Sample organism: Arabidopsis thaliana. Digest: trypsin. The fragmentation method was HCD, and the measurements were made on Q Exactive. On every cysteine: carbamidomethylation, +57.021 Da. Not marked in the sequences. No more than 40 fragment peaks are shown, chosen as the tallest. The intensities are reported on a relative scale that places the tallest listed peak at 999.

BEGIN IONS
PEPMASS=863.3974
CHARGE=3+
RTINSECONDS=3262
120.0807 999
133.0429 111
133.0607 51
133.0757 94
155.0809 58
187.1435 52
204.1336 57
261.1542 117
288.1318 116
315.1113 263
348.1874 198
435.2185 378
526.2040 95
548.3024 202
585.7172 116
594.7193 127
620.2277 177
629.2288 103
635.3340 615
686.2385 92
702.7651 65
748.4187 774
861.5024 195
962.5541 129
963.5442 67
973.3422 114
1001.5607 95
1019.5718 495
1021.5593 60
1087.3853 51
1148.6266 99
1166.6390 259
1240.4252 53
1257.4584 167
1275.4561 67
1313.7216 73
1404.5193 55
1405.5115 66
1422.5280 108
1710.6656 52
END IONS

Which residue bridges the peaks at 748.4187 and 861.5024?
The interval measures 113.0837 and matches leucine or isoleucine (L/I), residue mass 113.0841.

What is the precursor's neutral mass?
It comes to 2587.170 Da, via (m/z − 1.00728) × 3.

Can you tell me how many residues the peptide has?
Peptide length = 25 residues.

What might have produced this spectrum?
GPCPNCGTENTSFFGTILSISSGGK (near certain)

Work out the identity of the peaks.
imm F 120.0807 | y8 748.4187 | y7 635.3340 | y11 1019.5718 | y5 435.2185 | b3 315.1113 | y12 1166.6390 | y6 548.3024 | y4 348.1874 | y9 861.5024 | b12-H2O 1257.4584 | y10 962.5541 | y3 261.1542 | b9 973.3422 | imm C(cam) 133.0429 | b13 1422.5280 | y12-H2O 1148.6266 | y11-H2O 1001.5607 | b5 526.2040 | b6 686.2385 | b12 1275.4561 | b13-NH3 1405.5115 | b2 155.0809 | y2 204.1336 | b13-H2O 1404.5193 | b10 1087.3853

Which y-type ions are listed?
y2, y3, y4, y5, y6, y7, y8, y9, y10, y11 and y12.

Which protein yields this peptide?
PGR5-like protein 1A, chloroplastic (PGRL1A, Q8H112), residues 270 to 294; the same sequence is also encoded elsewhere (other genes: 2).

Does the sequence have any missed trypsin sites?
No missed sites.